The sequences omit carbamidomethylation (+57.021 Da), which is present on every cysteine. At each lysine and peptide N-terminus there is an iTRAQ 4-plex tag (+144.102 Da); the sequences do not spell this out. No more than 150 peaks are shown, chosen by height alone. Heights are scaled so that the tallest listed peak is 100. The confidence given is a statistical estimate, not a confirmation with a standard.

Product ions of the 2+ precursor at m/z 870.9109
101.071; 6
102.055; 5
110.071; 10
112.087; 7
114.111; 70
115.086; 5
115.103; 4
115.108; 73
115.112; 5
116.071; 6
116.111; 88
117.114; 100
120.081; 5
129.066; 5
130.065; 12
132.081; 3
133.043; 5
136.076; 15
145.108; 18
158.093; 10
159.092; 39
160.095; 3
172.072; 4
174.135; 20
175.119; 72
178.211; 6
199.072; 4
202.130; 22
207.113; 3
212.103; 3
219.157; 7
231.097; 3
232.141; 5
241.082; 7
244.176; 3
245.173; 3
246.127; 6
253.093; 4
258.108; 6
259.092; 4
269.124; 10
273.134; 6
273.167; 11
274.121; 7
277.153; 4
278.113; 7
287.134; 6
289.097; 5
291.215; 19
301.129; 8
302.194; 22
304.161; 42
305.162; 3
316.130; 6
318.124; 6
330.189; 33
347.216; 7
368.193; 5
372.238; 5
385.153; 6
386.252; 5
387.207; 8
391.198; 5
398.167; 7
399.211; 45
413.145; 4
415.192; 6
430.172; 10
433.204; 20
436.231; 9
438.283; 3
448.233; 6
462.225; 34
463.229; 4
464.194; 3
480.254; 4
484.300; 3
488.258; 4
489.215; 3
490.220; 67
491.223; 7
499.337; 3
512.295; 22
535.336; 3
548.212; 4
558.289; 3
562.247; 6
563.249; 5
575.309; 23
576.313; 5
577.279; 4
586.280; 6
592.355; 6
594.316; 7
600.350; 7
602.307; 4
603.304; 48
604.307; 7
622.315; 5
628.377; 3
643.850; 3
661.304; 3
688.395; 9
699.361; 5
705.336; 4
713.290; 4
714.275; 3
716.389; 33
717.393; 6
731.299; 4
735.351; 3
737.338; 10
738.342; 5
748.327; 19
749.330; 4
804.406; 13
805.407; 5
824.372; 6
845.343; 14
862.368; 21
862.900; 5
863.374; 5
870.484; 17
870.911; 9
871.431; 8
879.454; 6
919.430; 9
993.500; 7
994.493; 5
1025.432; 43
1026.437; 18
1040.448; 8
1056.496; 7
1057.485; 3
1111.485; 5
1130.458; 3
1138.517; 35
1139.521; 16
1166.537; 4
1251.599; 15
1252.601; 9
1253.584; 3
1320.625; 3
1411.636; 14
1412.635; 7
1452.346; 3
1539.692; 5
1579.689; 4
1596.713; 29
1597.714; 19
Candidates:
#1 GQCLLYNWEEER - 99%
Modifications: only the fixed ones
Chemical formula: C73[13C]3H113N20[15N]O24S
Theoretical neutral mass: 1739.8059 Da
Mass error: +0.8 ppm
Bonds covered: 11 of 11
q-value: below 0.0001
Residues the ladder does not order: none
Annotation:
* 117.114 = tag reporter
* 116.111 = tag reporter
* 115.108 = tag reporter
* 175.119 = y1
* 114.111 = tag reporter
* 490.220 = b3
* 603.304 = b4
* 1025.432 = y7
* 304.161 = y2
* 159.092 = imm. W
* 1138.517 = y8
* 462.225 = a3
* 330.189 = b2
* 716.389 = b5
* 575.309 = a4
* 302.194 = a2
* 202.130 = b1
* 862.368 = y6
* 174.135 = a1
* 433.204 = y3
* 748.327 = y5
* 145.108 = tag ion
* 1026.437 = y7 iso1
* 1139.521 = y8 iso1
* 136.076 = imm. Y
* 1251.599 = y9
* 1411.636 = y10
* 845.343 = y6-NH3
* 158.093 = y1-NH3
* 430.172 = int NWE
* 688.395 = a5
* 870.911 = p(2+)
* 1252.601 = y9 iso1
* 301.129 = int NW
* 387.207 = int CLL
* 993.500 = b7
* 274.121 = int CL
* 604.307 = b4 iso1
* 278.113 = int YN
* 241.082 = int EE-H2O
* 491.223 = b3 iso1
* 112.087 = imm. R-NH3
* 1412.635 = y10 iso1
* 562.247 = y4
* 246.127 = int CL-CO
* 273.134 = int NW-CO
* 717.393 = b5 iso1
* 316.130 = int WE
* 879.454 = b6
* 287.134 = y2-NH3
* 415.192 = y3-H2O
* 586.280 = b4-NH3
* 101.071 = imm. Q
* 102.055 = imm. E
* 863.374 = y6 iso1
* 133.043 = imm. C(cam)
* 289.097 = int QC
* 391.198 = int LYN
* 576.313 = a4 iso1
* 699.361 = b5-NH3
* 115.112 = tag reporter
* 1539.692 = y11
* 563.249 = y4 iso1
* 463.229 = a3 iso1
* 577.279 = int LYNW
* 749.330 = y5 iso1
* 731.299 = y5-NH3
* 115.103 = tag reporter
* 277.153 = int LY
* 259.092 = int EE
* 160.095 = imm. W iso1
* 464.194 = int YNW
* 231.097 = int EE-CO
* 305.162 = y2 iso1

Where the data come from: Taxonomy: Mus musculus. Experimental condition: material: sperm; itraq mix: Cmtm4 knockout and wild type. The peptides come from proteins digested with trypsin. The measurements were made on Q Exactive.